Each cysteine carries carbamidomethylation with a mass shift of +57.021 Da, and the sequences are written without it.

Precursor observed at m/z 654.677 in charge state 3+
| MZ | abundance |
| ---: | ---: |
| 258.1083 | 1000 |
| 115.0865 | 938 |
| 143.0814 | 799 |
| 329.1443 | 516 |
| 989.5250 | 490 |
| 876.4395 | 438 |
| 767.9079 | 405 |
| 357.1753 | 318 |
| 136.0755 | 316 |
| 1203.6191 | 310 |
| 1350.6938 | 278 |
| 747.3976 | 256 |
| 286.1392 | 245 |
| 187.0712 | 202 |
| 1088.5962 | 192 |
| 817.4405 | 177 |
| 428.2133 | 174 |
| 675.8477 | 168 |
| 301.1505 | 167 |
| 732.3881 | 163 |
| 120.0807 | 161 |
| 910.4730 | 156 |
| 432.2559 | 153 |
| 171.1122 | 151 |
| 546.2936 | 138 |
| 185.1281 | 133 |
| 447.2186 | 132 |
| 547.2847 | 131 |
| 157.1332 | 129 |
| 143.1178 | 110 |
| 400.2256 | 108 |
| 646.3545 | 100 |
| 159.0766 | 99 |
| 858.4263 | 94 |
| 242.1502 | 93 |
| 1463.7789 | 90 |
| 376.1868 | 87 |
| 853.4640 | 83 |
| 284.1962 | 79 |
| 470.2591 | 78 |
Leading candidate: AADAVALFDVIETVDREK
Certainty: 0.99
PTMs: none
Elemental formula: C86H140N22O30
Intensity explained: 91%
Cleavages seen: 14 of 17
Residues the ladder does not order: R16-K18
Labelled peaks:
115.0865 a2
120.0807 imm. F
143.0814 b2
143.1178 int. AV-CO
157.1332 int. AL-CO
159.0766 int. AD-CO
171.1122 int. AV
185.1281 int. AL
187.0712 int. AD
242.1502 int. AVA
258.1083 b3
284.1962 int. VAL
286.1392 int. DAV
301.1505 a4
329.1443 b4
357.1753 int. ADAV
376.1868 int. LFD
428.2133 b5
432.2559 y3
547.2847 y4
646.3545 y5
675.8477 y11 2+
732.3881 y12 2+
747.3976 y6
767.9079 y13 2+
817.4405 y14 2+
858.4263 y7-H2O
876.4395 y7
910.4730 y16 2+
989.5250 y8
1088.5962 y9
1203.6191 y10
1350.6938 y11
1463.7789 y12

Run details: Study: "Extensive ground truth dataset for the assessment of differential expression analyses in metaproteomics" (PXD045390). The peptides come from proteins digested with trypsin. Precursors were fragmented using HCD; instrument: Orbitrap Exploris 480.